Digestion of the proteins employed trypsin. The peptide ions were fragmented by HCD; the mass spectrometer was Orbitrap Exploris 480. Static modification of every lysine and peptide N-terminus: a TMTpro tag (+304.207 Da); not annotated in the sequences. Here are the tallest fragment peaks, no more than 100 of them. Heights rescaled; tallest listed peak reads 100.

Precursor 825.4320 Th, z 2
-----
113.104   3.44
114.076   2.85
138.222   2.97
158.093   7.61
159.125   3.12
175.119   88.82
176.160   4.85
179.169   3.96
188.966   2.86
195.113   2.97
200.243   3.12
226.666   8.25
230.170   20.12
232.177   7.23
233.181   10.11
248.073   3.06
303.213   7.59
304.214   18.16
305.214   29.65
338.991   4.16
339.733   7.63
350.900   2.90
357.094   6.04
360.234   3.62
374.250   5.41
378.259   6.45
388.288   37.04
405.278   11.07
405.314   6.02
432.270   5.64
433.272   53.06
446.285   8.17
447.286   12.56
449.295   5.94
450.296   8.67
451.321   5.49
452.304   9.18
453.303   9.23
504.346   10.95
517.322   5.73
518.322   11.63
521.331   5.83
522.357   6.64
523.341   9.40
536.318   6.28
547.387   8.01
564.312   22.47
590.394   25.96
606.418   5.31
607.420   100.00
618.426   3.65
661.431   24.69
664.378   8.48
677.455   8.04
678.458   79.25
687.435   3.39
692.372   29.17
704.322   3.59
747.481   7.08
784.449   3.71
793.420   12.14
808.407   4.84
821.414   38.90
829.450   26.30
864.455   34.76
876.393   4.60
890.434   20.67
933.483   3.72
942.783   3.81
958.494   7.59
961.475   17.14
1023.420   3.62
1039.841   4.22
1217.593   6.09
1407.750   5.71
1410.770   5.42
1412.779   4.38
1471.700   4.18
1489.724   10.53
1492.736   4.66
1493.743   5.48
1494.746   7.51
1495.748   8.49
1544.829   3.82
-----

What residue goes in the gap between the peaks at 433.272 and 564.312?
The peaks are 131.040 apart, matching methionine (M) with residue mass 131.040.

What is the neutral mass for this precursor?
1648.849 Da, i.e. (m/z − 1.00728) × 2.

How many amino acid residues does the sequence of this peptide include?
A total of 8 residues.

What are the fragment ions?
  607.420 y2
  175.119 y1
  678.458 y3
  433.272 b1
  821.414 b4
  305.214 whole tag
  692.372 b3
  829.450 y4
  590.394 y2-NH3
  661.431 y3-NH3
  564.312 b2
  793.420 a4
  405.278 a1
  504.346 internal AK
  664.378 a3
  158.093 y1-NH3
  958.494 y5
  536.318 a2
  1217.593 y7

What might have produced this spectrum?
1. QMQEC[Trioxidation]AKR (prob. 0.90)

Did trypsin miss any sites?
1: after K7.